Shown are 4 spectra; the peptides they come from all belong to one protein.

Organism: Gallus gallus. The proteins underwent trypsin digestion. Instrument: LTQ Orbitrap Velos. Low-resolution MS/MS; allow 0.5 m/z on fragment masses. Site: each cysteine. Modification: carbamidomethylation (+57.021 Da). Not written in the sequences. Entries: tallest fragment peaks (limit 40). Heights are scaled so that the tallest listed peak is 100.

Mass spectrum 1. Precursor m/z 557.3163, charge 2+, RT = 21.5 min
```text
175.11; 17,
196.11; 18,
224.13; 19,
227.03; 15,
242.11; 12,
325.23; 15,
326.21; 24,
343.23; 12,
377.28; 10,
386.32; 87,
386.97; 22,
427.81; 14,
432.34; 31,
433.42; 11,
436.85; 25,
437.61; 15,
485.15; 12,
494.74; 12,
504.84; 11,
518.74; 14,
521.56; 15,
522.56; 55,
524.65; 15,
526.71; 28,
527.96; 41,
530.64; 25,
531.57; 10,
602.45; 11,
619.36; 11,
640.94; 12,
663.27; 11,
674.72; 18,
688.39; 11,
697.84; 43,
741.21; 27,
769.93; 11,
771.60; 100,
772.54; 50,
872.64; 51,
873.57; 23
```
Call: QLTPEIKER
Confidence: very strong, 98%
Next best: -
Peak annotations: 175.11 = y1; 325.23 = b3-H2O; 326.21 = b3-NH3; 343.23 = b3; 386.32 = y6^2+; 432.34 = y3; 433.42 = y3 isotope; 436.85 = y7^2+; 771.60 = y6; 772.54 = y6 isotope; 872.64 = y7; 873.57 = y7 isotope

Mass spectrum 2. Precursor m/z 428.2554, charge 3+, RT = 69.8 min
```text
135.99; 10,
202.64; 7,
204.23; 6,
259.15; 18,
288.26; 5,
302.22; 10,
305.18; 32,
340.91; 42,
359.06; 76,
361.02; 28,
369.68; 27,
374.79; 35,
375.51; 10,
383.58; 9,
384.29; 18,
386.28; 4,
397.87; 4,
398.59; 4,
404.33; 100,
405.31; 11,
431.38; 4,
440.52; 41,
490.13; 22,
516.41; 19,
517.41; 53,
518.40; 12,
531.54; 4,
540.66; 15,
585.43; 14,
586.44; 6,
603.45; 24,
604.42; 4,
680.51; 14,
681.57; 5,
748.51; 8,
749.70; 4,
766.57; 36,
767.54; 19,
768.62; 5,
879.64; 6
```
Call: RVIFSYLVTGK
Confidence: very strong, 99%
Next best: -
Peak annotations: 202.64 = y4^2+; 204.23 = y2; 259.15 = y5^2+ or b4^2+; 288.26 = y3-NH3; 302.22 = b5^2+; 305.18 = y3; 340.91 = y6^2+; 374.79 = b6-H2O^2+; 375.51 = y7-H2O^2+ or b6-NH3^2+; 386.28 = y4-H2O; 404.33 = y4; 405.31 = y4 isotope; 431.38 = b7-H2O^2+; 440.52 = b7^2+; 490.13 = b8^2+; 516.41 = b4; 517.41 = y5; 518.40 = y5 isotope; 531.54 = b9-H2O^2+; 540.66 = b9^2+; 585.43 = b5-H2O; 603.45 = b5; 604.42 = b5 isotope; 680.51 = y6; 681.57 = y6 isotope; 748.51 = b6-H2O; 749.70 = b6-H2O isotope; 766.57 = b6; 879.64 = b7

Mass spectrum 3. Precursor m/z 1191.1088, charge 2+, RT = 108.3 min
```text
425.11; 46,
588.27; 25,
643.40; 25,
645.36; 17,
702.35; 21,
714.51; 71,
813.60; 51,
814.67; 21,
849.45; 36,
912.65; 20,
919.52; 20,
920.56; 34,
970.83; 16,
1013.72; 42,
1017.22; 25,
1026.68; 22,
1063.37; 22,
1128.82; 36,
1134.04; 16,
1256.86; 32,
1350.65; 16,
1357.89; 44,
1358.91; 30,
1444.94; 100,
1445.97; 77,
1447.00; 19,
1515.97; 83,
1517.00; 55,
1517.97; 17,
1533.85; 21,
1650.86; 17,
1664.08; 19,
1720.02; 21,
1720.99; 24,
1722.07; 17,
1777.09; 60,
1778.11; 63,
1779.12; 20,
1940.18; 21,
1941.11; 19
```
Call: QQNAYGGFASTQDTVVALQALAK
Confidence: very strong, 99%
Next best: -
Peak annotations: 588.27 = b5-NH3; 643.40 = y6; 645.36 = b6-NH3; 702.35 = b7-NH3; 714.51 = y7; 813.60 = y8; 814.67 = y8 isotope; 849.45 = b8-NH3; 912.65 = y9; 919.52 = b9-H2O; 920.56 = b9-NH3; 970.83 = y19^2+; 1013.72 = y10; 1063.37 = y21^2+; 1128.82 = y11; 1256.86 = y12; 1350.65 = b13-H2O; 1357.89 = y13; 1358.91 = y13 isotope; 1444.94 = y14; 1445.97 = y14 isotope; 1515.97 = y15; 1517.00 = y15 isotope; 1650.86 = b16-NH3; 1720.02 = y17; 1720.99 = y17 isotope; 1777.09 = y18; 1778.11 = y18 isotope; 1940.18 = y19; 1941.11 = y19 isotope

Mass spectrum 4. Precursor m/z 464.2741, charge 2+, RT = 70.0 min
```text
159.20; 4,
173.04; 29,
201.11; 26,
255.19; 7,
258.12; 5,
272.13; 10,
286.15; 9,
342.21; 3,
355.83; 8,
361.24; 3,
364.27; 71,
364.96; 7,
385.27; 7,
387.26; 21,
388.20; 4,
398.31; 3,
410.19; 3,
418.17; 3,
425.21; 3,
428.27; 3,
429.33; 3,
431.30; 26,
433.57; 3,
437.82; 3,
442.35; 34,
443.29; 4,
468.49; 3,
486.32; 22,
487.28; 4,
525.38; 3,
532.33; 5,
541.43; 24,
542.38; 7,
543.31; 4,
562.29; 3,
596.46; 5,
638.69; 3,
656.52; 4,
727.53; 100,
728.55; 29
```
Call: TVWVGLPR
Confidence: very strong, 99%
Next best: -
Peak annotations: 159.20 = immonium W; 173.04 = a2; 201.11 = b2; 255.19 = y2-NH3; 272.13 = y2; 364.27 = y6^2+; 385.27 = y3; 387.26 = b3; 388.20 = b3 isotope; 425.21 = y4-NH3; 442.35 = y4; 443.29 = y4 isotope; 486.32 = b4; 487.28 = b4 isotope; 525.38 = b5-H2O; 541.43 = y5; 542.38 = y5 isotope; 543.31 = b5; 656.52 = b6; 727.53 = y6; 728.55 = y6 isotope

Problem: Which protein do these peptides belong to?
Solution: Alpha-2-macroglobulin like 1 (A2ML1, A0A8V0ZQ48).

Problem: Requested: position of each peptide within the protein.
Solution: RVIFSYLVTGK (64-74), TVWVGLPR (84-91), QLTPEIKER (568-576), QQNAYGGFASTQDTVVALQALAK (803-825).

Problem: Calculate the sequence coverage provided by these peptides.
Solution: Sequence coverage: 51/1028 residues, 5%.